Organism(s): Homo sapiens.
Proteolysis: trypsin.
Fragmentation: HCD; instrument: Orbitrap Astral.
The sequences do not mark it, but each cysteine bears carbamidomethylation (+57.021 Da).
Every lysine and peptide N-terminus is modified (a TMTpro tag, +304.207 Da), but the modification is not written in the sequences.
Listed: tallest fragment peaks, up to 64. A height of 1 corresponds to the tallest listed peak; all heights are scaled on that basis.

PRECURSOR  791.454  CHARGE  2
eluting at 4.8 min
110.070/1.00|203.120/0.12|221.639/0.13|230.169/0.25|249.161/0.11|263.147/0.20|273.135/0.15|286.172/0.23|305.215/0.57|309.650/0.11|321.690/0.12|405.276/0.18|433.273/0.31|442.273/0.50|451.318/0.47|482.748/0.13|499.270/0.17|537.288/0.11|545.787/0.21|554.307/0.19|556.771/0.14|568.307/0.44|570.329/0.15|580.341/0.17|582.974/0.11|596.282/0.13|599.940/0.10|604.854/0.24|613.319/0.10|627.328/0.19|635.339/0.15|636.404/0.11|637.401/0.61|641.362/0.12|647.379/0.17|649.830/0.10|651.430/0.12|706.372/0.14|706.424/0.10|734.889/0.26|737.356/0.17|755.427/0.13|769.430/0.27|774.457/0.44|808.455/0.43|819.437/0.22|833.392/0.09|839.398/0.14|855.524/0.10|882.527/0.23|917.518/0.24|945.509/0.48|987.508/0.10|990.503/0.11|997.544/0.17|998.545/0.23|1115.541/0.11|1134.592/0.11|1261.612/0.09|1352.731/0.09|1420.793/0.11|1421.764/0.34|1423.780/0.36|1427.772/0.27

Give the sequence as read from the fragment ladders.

Neutral mass 1580.893 Da (precursor m/z 791.454, 2+).

y ions, from the C-terminus, starting at water plus a proton (19.018):
y1 451.318: +432.300 = K(+304.21)
y2 637.401: +186.083 = W
y3 774.457: +137.056 = H
Between the last y ion and the whole peptide (MH+): 807.44 = residues not identified by this step

Reading the b ions from the N-terminus, with a proton (1.007) as the start:
b1 433.273: +432.266 = Q with the terminal +304.21
b2 580.341: +147.068 = F
b4 808.455: +228.114 = a gap, perhaps D + L/I, or E + V
b5 945.509: +137.054 = H
Gap between the last b ion and the whole peptide (MH+, less water): 618.38 = a gap, perhaps K(+304.21) + W

The steps fix QF[gap 228.114]HWK, where a mass stands for residues that they leave open.

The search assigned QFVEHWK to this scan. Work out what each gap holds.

228.114 Da is VE, whose residues add up to 228.111.
Peptide mass: 1580.896 Da (calculated).

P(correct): 0.95
Fragment annotation: 451.318 [y1 +K] | 637.401 [y2 +W] | 774.457 [y3 +H] | 433.273 [b1 +Q] | 580.341 [b2 +F] | 808.455 [b4 +VE] | 945.509 [b5 +H] | 405.276 [a1] | 917.518 [a5] | 110.070 [imm(H)] | 305.215 [cleaved tag]